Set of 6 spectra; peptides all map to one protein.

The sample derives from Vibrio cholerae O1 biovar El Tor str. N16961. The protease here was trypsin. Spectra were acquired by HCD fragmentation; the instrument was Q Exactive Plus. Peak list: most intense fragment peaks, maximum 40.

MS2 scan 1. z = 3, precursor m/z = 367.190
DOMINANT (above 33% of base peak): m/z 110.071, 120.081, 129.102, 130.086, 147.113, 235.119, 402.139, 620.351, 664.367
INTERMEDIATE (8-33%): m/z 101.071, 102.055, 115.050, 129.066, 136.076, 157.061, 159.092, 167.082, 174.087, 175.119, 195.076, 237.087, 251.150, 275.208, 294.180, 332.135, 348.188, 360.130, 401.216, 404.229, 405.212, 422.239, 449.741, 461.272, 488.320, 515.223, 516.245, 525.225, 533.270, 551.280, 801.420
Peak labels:
| m/z | ion |
|---|---|
| 147.11 | y(1)+ |
| 294.18 | y(2)+ |
| 422.24 | y(3)+ |
| 551.28 | y(4)+ |
| 664.37 | y(5)+ |
| 801.42 | y(6)+ |
| 401.22 | y(6)++ |
| 449.74 | y(7)++ |
| 129.10 | y(1)-H2O+ |
| 130.09 | y(1)-NH3+ |
| 404.23 | y(3)-H2O+ |
| 405.21 | y(3)-NH3+ |
| 533.27 | y(4)-H2O+ |
| 174.09 | a(2)+ |
| 235.12 | int PH |
| 251.15 | int HL |
| 101.07 | imm Q |
| 102.06 | imm E |
| 110.07 | imm H |
| 120.08 | imm F |
Putative peptide: NSPHLEQFK - 0.99

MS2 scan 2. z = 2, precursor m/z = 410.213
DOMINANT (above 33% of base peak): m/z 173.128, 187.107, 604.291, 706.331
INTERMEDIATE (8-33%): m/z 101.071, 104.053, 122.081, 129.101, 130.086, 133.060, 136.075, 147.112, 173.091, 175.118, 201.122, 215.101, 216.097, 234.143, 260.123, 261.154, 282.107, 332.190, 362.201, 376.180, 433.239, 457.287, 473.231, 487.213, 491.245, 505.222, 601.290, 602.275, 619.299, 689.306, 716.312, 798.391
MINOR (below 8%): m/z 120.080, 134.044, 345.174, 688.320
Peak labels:
| m/z | ion |
|---|---|
| 147.11 | y(1)+ |
| 234.14 | y(2)+ |
| 362.20 | y(3)+ |
| 491.25 | y(4)+ |
| 619.30 | y(5)+ |
| 706.33 | y(6)+ |
| 201.12 | b(2)+ |
| 129.10 | y(1)-H2O+ |
| 130.09 | y(1)-NH3+ |
| 345.17 | y(3)-NH3+ |
| 473.23 | y(4)-H2O+ |
| 601.29 | y(5)-H2O+ |
| 602.28 | y(5)-NH3+ |
| 688.32 | y(6)-H2O+ |
| 689.31 | y(6)-NH3+ |
| 173.13 | a(2)+ |
| 216.10 | int SQ |
| 101.07 | imm Q |
Putative peptide: LSQEQSK - 0.99

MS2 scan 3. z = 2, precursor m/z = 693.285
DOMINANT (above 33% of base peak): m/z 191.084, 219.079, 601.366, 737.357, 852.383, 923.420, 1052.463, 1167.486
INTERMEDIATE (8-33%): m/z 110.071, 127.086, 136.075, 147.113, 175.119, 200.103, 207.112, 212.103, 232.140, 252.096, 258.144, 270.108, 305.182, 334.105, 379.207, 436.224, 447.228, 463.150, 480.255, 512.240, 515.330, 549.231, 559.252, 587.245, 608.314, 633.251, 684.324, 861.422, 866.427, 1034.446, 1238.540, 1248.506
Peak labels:
| m/z | ion |
|---|---|
| 175.12 | y(1)+ |
| 232.14 | y(2)+ |
| 379.21 | y(3)+ |
| 480.26 | y(4)+ |
| 608.31 | y(5)+ |
| 737.36 | y(6)+ |
| 852.38 | y(7)+ |
| 923.42 | y(8)+ |
| 1052.46 | y(9)+ |
| 1167.49 | y(10)+ |
| 219.08 | b(2)+ |
| 334.11 | b(3)+ |
| 463.15 | b(4)+ |
| 1034.45 | y(9)-H2O+ |
| 270.11 | b(3)-CH4SO+ |
| 191.08 | a(2)+ |
Putative peptide: M(+15.99)ADEADEQTFGR - 0.99

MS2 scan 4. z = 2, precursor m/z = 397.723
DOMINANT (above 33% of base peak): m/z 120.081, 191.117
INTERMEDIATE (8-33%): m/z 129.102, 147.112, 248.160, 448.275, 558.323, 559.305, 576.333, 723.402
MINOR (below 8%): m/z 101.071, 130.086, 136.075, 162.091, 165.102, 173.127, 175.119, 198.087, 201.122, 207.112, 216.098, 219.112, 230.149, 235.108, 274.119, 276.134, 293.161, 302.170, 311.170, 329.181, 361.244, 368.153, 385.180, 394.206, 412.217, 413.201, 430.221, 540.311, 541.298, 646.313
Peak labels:
| m/z | ion |
|---|---|
| 147.11 | y(1)+ |
| 248.16 | y(2)+ |
| 361.24 | y(3)+ |
| 448.28 | y(4)+ |
| 576.33 | y(5)+ |
| 723.40 | y(6)+ |
| 219.11 | b(2)+ |
| 129.10 | y(1)-H2O+ |
| 130.09 | y(1)-NH3+ |
| 230.15 | y(2)-H2O+ |
| 558.32 | y(5)-H2O+ |
| 559.31 | y(5)-NH3+ |
| 191.12 | a(2)+ |
| 173.13 | int SI-CO |
| 198.09 | int QS-H2O |
| 201.12 | int SI |
| 216.10 | int QS |
| 276.13 | int FQ |
| 302.17 | int SIT |
| 311.17 | int QSI-H2O |
| 329.18 | int QSI |
| 101.07 | imm Q |
| 120.08 | imm F |
Putative peptide: AFQSITK - 0.99

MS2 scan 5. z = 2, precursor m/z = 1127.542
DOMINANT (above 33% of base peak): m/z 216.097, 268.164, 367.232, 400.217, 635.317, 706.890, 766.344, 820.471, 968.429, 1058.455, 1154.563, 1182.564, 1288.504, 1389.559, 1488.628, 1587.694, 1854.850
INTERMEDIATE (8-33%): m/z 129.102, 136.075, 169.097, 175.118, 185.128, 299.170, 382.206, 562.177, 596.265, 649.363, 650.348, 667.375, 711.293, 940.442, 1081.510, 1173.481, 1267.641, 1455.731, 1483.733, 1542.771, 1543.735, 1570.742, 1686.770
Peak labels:
| m/z | ion |
|---|---|
| 635.32 | y(6)+ |
| 1058.46 | y(9)+ |
| 1173.48 | y(10)+ |
| 1288.50 | y(11)+ |
| 1389.56 | y(12)+ |
| 1488.63 | y(13)+ |
| 1587.69 | y(14)+ |
| 1686.77 | y(15)+ |
| 1854.85 | y(17)+ |
| 185.13 | b(2)+ |
| 299.17 | b(3)+ |
| 400.22 | b(4)+ |
| 667.38 | b(7)+ |
| 129.10 | y(1)-H2O+ |
| 382.21 | b(4)-H2O+ |
| 649.36 | b(7)-H2O+ |
| 650.35 | b(7)-NH3+ |
| 169.10 | int PA |
| 216.10 | int NT |
| 268.16 | int PAV |
| 367.23 | int PAVV |
| 136.08 | imm Y |
Putative peptide: LANTPAVVVTDDYEMGTQMAK - 0.99

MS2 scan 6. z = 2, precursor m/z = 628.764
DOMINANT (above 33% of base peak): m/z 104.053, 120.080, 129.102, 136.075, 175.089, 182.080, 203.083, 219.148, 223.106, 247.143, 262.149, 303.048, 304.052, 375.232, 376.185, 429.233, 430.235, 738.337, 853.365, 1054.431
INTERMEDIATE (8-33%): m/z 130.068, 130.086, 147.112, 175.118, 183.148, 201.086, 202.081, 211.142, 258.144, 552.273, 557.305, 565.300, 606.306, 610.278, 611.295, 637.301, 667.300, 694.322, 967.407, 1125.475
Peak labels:
| m/z | ion |
|---|---|
| 147.11 | y(1)+ |
| 552.27 | y(4)+ |
| 667.30 | y(5)+ |
| 738.34 | y(6)+ |
| 853.37 | y(7)+ |
| 967.41 | y(8)+ |
| 1054.43 | y(9)+ |
| 1125.48 | y(10)+ |
| 203.08 | b(2)+ |
| 129.10 | y(1)-H2O+ |
| 130.09 | y(1)-NH3+ |
| 258.14 | y(2)-NH3+ |
| 175.09 | a(2)+ |
| 104.05 | imm M |
| 136.08 | imm Y |
Putative peptide: MASNDADNYQK - 0.99

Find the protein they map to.
Chaperone protein HtpG (htpG, P22359).

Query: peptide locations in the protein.
LSQEQSK (114-120), MASNDADNYQK (371-381), NSPHLEQFK (451-459), AFQSITK (487-493), LANTPAVVVTDDYEMGTQMAK (541-561), MADEADEQTFGR (589-600).

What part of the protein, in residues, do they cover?
Residues covered: 67; residues in the protein: 635; coverage: 11%.